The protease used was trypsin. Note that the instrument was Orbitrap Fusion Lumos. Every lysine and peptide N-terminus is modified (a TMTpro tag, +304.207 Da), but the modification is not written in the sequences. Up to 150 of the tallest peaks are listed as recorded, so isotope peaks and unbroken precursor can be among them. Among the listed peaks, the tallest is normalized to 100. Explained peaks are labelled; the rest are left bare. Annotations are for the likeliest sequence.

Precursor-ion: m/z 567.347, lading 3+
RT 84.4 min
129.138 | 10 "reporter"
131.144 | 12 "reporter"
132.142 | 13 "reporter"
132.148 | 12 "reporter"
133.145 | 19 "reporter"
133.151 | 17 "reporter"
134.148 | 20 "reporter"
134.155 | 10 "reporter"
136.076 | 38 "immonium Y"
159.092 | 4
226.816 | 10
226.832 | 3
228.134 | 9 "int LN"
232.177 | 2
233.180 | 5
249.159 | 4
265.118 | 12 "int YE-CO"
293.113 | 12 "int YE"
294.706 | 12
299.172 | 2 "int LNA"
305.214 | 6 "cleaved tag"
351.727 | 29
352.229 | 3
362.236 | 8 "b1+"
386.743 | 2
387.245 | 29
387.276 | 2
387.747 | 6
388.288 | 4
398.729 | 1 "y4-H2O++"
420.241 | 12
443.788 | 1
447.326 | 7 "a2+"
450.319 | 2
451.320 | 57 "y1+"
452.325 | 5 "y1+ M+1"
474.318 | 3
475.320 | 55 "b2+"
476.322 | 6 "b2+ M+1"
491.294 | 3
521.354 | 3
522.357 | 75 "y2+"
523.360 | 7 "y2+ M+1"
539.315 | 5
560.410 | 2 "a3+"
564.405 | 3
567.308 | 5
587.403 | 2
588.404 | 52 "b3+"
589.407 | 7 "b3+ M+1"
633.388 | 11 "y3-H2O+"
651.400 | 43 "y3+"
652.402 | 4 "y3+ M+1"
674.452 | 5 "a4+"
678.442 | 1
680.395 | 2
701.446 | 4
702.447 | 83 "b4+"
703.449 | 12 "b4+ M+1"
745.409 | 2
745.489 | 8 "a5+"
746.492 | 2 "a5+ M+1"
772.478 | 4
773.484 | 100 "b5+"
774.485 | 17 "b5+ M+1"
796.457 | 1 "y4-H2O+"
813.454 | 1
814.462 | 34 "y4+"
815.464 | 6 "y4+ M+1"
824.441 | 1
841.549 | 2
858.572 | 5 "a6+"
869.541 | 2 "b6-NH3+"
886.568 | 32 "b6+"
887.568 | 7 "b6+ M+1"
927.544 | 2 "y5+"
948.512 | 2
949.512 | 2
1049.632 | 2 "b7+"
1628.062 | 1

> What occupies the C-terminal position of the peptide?
The residue is lysine (K).

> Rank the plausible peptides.
GILNALYEAK
How sure: 99%